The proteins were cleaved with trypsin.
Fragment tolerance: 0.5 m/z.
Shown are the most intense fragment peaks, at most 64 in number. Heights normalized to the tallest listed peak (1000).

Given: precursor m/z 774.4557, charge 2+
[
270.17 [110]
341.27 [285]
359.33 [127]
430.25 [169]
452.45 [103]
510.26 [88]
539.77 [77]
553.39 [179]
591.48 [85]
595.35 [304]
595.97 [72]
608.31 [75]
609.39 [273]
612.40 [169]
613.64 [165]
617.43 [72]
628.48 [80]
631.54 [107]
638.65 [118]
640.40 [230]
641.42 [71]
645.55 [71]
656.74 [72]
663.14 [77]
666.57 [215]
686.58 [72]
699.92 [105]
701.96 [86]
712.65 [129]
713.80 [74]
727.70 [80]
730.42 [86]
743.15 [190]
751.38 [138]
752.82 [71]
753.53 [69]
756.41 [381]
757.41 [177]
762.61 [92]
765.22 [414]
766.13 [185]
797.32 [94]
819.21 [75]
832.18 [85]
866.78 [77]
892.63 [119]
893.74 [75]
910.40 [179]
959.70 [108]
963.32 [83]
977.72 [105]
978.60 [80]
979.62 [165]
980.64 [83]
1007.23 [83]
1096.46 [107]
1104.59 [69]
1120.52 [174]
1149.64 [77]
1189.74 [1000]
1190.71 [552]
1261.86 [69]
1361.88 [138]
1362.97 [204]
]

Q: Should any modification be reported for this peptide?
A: No reportable modification.

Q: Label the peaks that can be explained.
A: y4 at 452.45 | y5 +T at 553.39 | y6 +I at 666.57 | y8 +LI at 892.63 | y9 +S at 979.62 | y11 +PL at 1189.74 | y11++ at 595.35 | y13 +TA at 1361.88 | b4 at 359.33 | y7-NH3 at 762.61 | b3-H2O at 270.17 | b4-H2O at 341.27 | b10-H2O at 977.72 | b12-H2O at 1149.64 | a7 at 628.48 | precursor-H2O++ at 765.22 | y8 M+1 at 893.74 | b10-H2O M+1 at 978.60 | y9 M+1 at 980.64 | y11 M+1 at 1190.71

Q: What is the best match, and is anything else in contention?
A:
#1 SVTAPLSLIITAFSK [0.99]

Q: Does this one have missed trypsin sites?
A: There are none.

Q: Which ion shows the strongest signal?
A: The peak at m/z 1189.74 is the ion y11, which here means the last 11 residues (PLSLIITAFSK), charge 1+.